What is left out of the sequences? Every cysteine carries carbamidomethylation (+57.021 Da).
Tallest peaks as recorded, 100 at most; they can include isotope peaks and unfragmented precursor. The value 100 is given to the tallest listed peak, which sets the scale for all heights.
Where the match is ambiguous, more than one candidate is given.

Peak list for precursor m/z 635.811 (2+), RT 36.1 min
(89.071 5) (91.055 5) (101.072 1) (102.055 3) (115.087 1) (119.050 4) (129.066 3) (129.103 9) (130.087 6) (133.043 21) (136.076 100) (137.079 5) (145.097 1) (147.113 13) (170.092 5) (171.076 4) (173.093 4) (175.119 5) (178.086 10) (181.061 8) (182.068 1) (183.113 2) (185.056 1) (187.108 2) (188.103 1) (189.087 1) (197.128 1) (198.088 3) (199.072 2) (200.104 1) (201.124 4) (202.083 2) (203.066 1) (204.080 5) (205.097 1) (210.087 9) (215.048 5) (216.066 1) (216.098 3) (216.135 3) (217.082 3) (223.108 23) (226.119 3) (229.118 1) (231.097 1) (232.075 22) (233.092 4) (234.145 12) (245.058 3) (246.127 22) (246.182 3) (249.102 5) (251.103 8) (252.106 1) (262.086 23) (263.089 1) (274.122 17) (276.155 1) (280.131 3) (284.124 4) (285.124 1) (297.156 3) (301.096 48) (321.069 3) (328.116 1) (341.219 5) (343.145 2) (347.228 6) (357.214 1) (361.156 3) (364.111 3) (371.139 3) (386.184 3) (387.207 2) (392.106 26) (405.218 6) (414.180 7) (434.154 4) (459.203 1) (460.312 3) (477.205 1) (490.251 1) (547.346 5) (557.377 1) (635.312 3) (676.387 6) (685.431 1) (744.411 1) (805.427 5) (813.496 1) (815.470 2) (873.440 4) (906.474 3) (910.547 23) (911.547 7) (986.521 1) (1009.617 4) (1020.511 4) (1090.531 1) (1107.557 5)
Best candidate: YSNTEESLLSK, probability 99%
Modified residues: none
Chemical formula: C54H87N13O22
Theoretical neutral mass: 1269.6089 Da
Backbone bonds with an ion: 10 of 10
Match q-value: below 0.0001
Protein: 1-phosphatidylinositol 4-kinase (PI4KA, A0ABI8ADM1)
Protein positions: 203-213
Explained peaks:
147.113: y1+
234.145: y2+
347.228: y3+
460.312: y4+
547.346: y5+
676.387: y6+
805.427: y7+
906.474: y8+
1020.511: y9+
1107.557: y10+
251.103: b2+
129.103: y1-H2O+
130.087: y1-NH3+
216.135: y2-H2O+
1090.531: y10-NH3+
233.092: b2-H2O+
223.108: a2+
102.055: immonium E
136.076: immonium Y
137.079: immonium Y iso1
252.106: b2+ iso1

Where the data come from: Taxon: Felis catus. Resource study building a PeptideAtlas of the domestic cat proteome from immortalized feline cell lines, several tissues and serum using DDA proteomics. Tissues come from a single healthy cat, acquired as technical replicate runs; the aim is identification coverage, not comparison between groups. Sample conditions: material: brain tissue; health: healthy. Enzyme used for proteolysis: trypsin. The measurements used Q Exactive HF as the mass spectrometer and HCD for fragmentation.